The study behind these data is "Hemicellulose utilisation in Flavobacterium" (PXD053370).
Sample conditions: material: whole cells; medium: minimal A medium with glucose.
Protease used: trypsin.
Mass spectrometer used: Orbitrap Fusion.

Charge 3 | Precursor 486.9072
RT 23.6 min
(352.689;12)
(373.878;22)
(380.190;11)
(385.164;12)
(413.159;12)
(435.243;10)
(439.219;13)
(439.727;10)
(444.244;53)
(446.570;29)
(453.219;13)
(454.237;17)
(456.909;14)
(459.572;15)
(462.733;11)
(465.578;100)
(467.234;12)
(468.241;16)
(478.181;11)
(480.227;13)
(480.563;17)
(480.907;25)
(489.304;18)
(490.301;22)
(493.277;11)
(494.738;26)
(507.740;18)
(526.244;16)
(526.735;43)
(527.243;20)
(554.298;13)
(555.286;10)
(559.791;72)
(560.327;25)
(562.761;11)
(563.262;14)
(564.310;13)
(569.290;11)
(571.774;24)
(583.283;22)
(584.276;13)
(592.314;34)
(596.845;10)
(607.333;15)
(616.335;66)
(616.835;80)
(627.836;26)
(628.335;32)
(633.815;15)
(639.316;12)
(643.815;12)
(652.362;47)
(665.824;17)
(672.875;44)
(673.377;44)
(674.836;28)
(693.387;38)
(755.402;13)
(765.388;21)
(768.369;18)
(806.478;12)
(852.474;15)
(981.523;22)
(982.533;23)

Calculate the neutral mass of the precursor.
In daltons, 1457.700, from (m/z − 1.00728) × 3.

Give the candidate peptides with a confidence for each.
1) GM[Oxidation]AHLLEHM[Oxidation]LFK 90%

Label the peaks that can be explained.
465.578 is p-CH4SO^3, 526.735 is b9^2, 592.314 is y9^2, 628.335 is y10^2+i, 627.836 is y10^2, 480.907 is p-H2O^3, 490.301 is y4-CH4SO, 583.283 is b10^2, 768.369 is b7, 526.244 is b5, 554.298 is y4, 453.219 is b8^2, 385.164 is a4, 413.159 is b4
Probable second peptide in the scan: LIIHESIYDKVK/3 at m/z 486.61, with 489.304 is y4, 652.362 is y5, 693.387 is b6, 806.478 is b7, 981.523 is y8